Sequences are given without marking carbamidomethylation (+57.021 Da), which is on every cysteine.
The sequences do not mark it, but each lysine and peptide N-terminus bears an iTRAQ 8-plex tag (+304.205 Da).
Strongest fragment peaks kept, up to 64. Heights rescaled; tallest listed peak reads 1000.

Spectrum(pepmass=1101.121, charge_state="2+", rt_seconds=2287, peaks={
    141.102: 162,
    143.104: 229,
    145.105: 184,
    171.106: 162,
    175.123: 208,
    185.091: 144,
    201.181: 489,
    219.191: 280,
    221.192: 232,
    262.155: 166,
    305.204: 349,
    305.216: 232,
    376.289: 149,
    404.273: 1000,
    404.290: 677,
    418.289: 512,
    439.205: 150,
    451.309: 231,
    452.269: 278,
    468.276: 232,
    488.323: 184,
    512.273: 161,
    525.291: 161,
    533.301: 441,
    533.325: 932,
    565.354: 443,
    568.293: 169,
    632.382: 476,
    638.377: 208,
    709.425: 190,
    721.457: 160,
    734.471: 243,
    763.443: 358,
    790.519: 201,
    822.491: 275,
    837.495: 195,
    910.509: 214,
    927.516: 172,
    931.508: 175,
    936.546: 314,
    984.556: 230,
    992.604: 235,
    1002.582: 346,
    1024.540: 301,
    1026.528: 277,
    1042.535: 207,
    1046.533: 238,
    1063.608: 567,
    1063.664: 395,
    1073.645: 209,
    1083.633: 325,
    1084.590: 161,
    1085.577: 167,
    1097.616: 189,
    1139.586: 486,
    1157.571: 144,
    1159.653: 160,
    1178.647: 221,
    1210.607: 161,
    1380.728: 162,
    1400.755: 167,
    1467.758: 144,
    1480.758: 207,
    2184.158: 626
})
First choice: LDVMFNNAGITGVNK
Estimated confidence: 99%
Modified residues: only the fixed ones
Monoisotopic mass: 2200.2135 Da
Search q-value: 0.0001
Residues the ladder does not order: N7-A8, G9-I10, G12-V13, N14-K15
Explained peaks: 533.33 = b2, 418.29 = b1, 632.38 = b3, 565.35 = y2, 763.44 = b4, 1024.54 = b6, 822.49 = y5, 992.60 = y7, 910.51 = b5, 1480.76 = b11, 721.46 = y4, 1159.65 = y9-H2O

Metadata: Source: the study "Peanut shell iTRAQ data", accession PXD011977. The sample material stems from Arachis hypogaea. The proteins were cleaved with trypsin. Spectra from TripleTOF 5600.